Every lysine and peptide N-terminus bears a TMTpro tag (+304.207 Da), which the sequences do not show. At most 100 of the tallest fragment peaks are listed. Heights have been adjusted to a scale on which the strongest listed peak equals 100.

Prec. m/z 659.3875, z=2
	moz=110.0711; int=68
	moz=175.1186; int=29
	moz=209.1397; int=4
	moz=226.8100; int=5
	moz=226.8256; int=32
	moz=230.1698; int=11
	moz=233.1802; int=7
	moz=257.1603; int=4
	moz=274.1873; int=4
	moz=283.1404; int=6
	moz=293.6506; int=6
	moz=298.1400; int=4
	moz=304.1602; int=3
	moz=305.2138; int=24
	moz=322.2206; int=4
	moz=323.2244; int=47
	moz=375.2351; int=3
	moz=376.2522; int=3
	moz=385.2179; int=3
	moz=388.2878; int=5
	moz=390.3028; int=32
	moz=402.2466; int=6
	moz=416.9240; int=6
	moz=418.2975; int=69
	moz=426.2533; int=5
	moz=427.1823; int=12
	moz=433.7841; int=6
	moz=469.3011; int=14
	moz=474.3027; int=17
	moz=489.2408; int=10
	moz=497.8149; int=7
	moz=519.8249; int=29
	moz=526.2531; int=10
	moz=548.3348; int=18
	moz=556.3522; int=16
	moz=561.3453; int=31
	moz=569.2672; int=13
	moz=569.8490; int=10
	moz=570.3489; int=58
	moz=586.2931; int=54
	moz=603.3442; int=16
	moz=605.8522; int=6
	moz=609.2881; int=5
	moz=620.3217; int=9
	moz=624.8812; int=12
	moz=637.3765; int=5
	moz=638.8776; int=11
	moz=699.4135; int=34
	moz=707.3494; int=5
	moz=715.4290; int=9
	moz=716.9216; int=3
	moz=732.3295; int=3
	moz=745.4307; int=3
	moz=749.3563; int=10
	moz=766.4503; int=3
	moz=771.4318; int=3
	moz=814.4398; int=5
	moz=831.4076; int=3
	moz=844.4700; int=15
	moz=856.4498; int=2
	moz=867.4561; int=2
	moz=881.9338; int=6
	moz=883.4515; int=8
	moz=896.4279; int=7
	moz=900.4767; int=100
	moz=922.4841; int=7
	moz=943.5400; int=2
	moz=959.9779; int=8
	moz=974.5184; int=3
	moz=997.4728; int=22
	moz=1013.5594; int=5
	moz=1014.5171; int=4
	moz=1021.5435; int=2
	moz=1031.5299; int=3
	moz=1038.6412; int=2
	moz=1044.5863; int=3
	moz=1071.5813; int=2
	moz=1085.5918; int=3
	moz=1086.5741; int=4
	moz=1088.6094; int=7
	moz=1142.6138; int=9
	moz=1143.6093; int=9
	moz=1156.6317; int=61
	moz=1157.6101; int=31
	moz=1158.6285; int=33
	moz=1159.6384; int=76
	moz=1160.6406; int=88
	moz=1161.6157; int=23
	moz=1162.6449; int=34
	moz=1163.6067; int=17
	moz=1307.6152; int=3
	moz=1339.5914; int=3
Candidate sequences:
- IPAEEVTVR (prob. 0.99)
Formula: C52[13C]7H101N13[15N]2O18 | Calculated monoisotopic mass: 1316.7625 Da | Bonds covered: 6 of 8 | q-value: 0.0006 | Observed mass: 1316.760 Da
Fragment assignments: [(175.12, "y1"), (257.16, "y2-NH3"), (274.19, "y2"), (298.14, "int(PAE)"), (305.21, "tag ion"), (375.24, "y3"), (390.30, "a1"), (418.30, "b1"), (427.18, "int(PAEE)"), (474.30, "y4"), (526.25, "int(PAEEV)"), (603.34, "y5"), (715.43, "b4"), (844.47, "b5"), (883.45, "y8-NH3"), (900.48, "y8"), (943.54, "b6"), (1044.59, "b7")]
Likely also present: AEDSPLGGLR (2+), giving y4 402.25, b3 620.32, y7 699.41, b4 707.35, y8 814.44, b8 1031.53

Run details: Digestion protease: trypsin. The instrument used was Orbitrap Fusion Lumos.